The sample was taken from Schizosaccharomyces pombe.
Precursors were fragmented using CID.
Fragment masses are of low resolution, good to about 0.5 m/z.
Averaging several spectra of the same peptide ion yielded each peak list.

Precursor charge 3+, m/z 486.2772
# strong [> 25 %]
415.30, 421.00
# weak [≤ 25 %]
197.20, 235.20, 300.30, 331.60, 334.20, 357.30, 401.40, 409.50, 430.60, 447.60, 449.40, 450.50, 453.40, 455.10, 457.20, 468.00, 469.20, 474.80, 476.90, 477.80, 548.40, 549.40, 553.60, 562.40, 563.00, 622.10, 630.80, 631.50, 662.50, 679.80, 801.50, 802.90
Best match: VPHPLNHNFILR
Posterior probability: 99%
Modified residues: none; Theoretical neutral mass: 1455.8099 Da; Matched intensity: 59%; Source protein: DNA-directed RNA polymerase II subunit RPB11 (rpb11, P87123); Species: Schizosaccharomyces pombe
Peak assignments:
* 421.00 = y(10)³⁺
* 562.40 = y(9)²⁺
* 453.40 = y(11)³⁺
* 630.80 = y(10)²⁺
* 662.50 = y(5)
* 548.40 = y(4)
* 401.40 = y(3)
* 549.40 = y(4) iso1